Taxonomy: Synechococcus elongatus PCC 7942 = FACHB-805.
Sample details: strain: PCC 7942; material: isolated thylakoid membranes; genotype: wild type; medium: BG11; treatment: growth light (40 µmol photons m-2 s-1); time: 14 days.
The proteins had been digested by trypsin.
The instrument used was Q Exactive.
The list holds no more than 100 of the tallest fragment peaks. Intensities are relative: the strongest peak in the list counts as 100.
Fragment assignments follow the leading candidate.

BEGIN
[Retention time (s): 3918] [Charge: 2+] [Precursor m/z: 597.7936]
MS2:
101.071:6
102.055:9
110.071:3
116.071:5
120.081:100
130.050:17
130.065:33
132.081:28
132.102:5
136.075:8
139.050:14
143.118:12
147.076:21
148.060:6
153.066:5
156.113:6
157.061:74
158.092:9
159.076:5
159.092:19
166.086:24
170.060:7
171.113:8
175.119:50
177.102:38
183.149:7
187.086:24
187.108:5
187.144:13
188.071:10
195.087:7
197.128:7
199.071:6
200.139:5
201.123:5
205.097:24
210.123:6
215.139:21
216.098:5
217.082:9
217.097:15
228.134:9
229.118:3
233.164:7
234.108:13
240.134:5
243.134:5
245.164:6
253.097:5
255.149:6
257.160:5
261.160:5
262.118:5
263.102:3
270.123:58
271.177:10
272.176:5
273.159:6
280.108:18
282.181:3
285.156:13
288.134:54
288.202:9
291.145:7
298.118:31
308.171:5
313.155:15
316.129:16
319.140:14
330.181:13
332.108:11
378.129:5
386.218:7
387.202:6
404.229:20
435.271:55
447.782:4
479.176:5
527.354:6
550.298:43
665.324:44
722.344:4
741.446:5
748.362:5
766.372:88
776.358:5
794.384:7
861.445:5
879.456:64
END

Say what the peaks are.
- 175.119: y1+ +R
- 288.202: y2+ +L
- 435.271: y3+ +F
- 550.298: y4+ +D
- 665.324: y5+ +D
- 766.372: y6+ +T
- 879.456: y7+ +L
- 316.129: b2+ +EW
- 158.092: y1-NH3+
- 271.177: y2-NH3+
- 748.362: y6-H2O+
- 861.445: y7-H2O+
- 298.118: b2-H2O+
- 102.055: a1+
- 288.134: a2+
- 187.144: LT-CO internal
- 197.128: LT-H2O internal
- 199.071: TD-H2O internal
- 215.139: LT internal
- 217.082: TD internal
- 233.164: FL-CO internal
- 261.160: FL internal
- 263.102: DF internal
- 332.108: TDD internal
- 378.129: DDF internal
- 479.176: TDDF internal
- 120.081: immonium F
- 159.092: immonium W

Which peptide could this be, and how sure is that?
EWLTDDFLR [0.99]

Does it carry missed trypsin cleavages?
None were missed.

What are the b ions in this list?
b2.